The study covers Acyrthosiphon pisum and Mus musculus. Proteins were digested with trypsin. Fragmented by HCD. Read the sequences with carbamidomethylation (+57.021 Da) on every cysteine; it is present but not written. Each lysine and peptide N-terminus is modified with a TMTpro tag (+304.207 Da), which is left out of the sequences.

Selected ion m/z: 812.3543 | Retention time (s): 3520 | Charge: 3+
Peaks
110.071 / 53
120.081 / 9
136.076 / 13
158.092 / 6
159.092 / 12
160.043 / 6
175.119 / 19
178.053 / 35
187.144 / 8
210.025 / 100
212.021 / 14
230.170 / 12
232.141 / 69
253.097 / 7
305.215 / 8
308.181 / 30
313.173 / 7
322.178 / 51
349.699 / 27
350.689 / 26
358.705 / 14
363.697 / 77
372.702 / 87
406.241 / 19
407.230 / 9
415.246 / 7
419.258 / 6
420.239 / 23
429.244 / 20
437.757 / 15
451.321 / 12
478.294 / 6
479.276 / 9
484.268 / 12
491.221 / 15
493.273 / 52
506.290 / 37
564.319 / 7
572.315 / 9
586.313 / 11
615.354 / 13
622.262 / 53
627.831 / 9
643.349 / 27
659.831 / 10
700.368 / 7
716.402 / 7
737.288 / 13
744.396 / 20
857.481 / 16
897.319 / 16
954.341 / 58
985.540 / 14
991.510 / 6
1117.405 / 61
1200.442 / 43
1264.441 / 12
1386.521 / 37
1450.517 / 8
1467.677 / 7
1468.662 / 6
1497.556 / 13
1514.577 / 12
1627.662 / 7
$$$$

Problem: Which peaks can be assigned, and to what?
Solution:
m/z 175.119: y1
m/z 232.141: y2
m/z 491.221: y5
m/z 622.262: y6
m/z 737.288: y7
m/z 897.319: y8
m/z 954.341: y9
m/z 1117.405: y10
m/z 1264.441: y11
m/z 1450.517: y12
m/z 419.258: b2
m/z 506.290: b3
m/z 643.349: b4
m/z 322.178: b4^2+
m/z 744.396: b5
m/z 372.702: b5^2+
m/z 857.481: b6
m/z 429.244: b6^2+
m/z 985.540: b7
m/z 493.273: b7^2+
m/z 586.313: b8^2+
m/z 659.831: b9^2+
m/z 158.092: y1-NH3
m/z 1200.442: y11-CH4SO
m/z 1386.521: y12-CH4SO
m/z 1514.577: y13-CH4SO
m/z 1627.662: y14-CH4SO
m/z 313.173: b4-H2O^2+
m/z 363.697: b5-H2O^2+
m/z 420.239: b6-H2O^2+
m/z 484.268: b7-H2O^2+
m/z 478.294: a3
m/z 615.354: a4
m/z 716.402: a5
m/z 110.071: imm H
m/z 136.076: imm Y
m/z 159.092: imm W
m/z 305.215: intact tag

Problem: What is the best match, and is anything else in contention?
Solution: GGSHTLQWM[Oxidation]YGCDMGSDGR
Match probability: 0.99

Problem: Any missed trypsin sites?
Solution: No missed cleavages.

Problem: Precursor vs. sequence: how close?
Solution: Compared with the calculated m/z (812.3548), the error amounts to -0.6 ppm.

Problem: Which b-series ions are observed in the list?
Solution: b2, b3, b4, b5, b6, b7, b8 and b9.

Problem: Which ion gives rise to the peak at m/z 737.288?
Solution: Peak at m/z 737.288, assigned y7: the last 7 residues (DMGSDGR), charge 1+.